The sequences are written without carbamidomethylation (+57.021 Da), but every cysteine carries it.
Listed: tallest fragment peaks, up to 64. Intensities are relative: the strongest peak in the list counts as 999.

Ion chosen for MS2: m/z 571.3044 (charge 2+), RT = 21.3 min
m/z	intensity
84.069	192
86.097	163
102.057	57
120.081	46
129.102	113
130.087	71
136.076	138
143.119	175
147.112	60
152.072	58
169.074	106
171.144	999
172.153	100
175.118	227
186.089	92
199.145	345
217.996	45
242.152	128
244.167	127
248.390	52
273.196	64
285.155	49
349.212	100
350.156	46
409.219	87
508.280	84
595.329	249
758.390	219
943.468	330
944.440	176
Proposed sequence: VVGQYSVYAR
Estimated probability: 0.99
Modifications: none | Theoretical neutral mass: 1140.5928 Da | Cleavages seen: 6 of 9 | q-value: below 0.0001 | Organism: Streptococcus pneumoniae | Neutral mass: 1140.594 Da
Ions assigned:
84.069	192	?
86.097	163	?
102.057	57	?
120.081	46	?
129.102	113	?
130.087	71	?
136.076	138	imm Y
143.119	175	?
147.112	60	?
152.072	58	?
169.074	106	?
171.144	999	?
172.153	100	?
175.118	227	y1
186.089	92	?
199.145	345	b2
217.996	45	?
242.152	128	?
244.167	127	?
248.390	52	?
273.196	64	?
285.155	49	int(VGQ)
349.212	100	?
350.156	46	?
409.219	87	y3
508.280	84	y4
595.329	249	y5
758.390	219	y6
943.468	330	y8
944.440	176	?

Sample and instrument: The study covers Streptococcus pneumoniae TIGR4 and Streptococcus pneumoniae D39. Recorded for this sample: strain: TIGR4; genotype: wild type; material: cell lysate; extract: size-exclusion fractions 4-5, >10 kDa, SDS-PAGE band. Digestion protease: trypsin. The measurements were made on Q Exactive HF.